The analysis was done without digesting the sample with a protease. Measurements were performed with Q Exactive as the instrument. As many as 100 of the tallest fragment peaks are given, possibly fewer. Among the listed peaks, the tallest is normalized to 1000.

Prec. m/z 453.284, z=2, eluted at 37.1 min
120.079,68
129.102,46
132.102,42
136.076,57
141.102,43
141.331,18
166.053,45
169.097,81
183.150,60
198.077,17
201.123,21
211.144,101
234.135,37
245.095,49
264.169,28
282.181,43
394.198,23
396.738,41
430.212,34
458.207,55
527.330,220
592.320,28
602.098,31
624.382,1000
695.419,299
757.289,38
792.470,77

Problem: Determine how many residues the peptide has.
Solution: Its length is 9 residues.

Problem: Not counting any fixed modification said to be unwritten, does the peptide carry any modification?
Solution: None.

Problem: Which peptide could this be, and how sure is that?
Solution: LPAPPARAL [near certain]

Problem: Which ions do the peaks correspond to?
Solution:
132.102: y1
527.330: y5
264.169: y5 2+
624.382: y6
695.419: y7
792.470: y8
396.738: y8 2+
211.144: b2
282.181: b3
183.150: a2
141.102: internal PA-CO
169.097: internal PA